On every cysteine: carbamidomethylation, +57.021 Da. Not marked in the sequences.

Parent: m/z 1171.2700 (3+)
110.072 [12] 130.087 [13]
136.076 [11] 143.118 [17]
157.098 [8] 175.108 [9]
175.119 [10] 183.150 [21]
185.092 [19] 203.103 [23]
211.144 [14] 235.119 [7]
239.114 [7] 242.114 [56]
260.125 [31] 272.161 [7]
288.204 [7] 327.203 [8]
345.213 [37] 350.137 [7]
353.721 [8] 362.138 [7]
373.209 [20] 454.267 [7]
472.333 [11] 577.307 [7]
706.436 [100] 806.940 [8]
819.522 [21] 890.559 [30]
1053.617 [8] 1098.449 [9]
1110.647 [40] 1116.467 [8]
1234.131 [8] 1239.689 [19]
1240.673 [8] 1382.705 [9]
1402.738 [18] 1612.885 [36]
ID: SGRTTGIVM[Oxidation]DSGDGVTHIVPIYEGYALPHAILR
Chance of being right: 90%
Elemental formula: C155H247N43O48S
Error: -1.4 ppm
Cleavages seen: 10 of 32
Source protein: Beta-actin-like protein 2 (ACTBL2, Q562R1)
Protein's organism: Homo sapiens
Precursor neutral mass: 3510.788 Da
Residues whose order the peaks leave open: S1-V19, P20-I21, P28-I31
Peak identities:
y6	706.436
TTG-H2O internal	242.114
y10	1110.647
y6-NH3^2+	345.213
y14	1612.885
TTG internal	260.125
y8	890.559
TT internal	203.103
y7	819.522
PI-CO internal	183.150
TTGI internal	373.209
TT-H2O internal	185.092
y11	1239.689
y12	1402.738
PI internal	211.144
Imm-H	110.072
Imm-Y	136.076
y1	175.119
TT-CO internal	175.108
y14^2+	806.940
y6^2+	353.721
y9	1053.617
GV internal	157.098
TH internal	239.114
VM[Oxidation]D internal	362.138
PH internal	235.119
y2	288.204
YEG internal	350.137
TGI internal	272.161

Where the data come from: The sample material stems from Homo sapiens. The fragments were produced by HCD.